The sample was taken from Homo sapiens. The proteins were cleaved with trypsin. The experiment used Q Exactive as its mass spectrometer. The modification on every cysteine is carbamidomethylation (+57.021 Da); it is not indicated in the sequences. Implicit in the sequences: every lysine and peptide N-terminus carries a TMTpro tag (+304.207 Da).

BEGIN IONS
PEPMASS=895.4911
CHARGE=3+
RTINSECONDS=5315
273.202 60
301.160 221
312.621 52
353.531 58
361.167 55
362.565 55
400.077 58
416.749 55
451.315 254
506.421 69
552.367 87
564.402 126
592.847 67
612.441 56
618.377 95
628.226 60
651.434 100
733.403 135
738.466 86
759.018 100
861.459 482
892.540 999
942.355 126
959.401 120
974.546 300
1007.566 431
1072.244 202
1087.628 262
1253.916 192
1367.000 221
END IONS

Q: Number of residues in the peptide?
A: 20 residues long.

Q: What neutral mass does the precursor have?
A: 2683.451 Da. Working: subtract the proton mass 1.00728 from the m/z, then multiply by 3.

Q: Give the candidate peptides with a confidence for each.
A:
  AELDQLLSGFGLEDPGSSLK, probability 0.99

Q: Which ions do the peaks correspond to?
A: y1 at 451.32 | y2 at 564.40 | b3 at 618.38 | y3 at 651.43 | b4 at 733.40 | y4 at 738.47 | b5 at 861.46 | y6 at 892.54 | b6 at 974.55 | y7 at 1007.57 | b7 at 1087.63

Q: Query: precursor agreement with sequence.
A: Referenced to the computed m/z of 895.4928, the error is -1.9 ppm.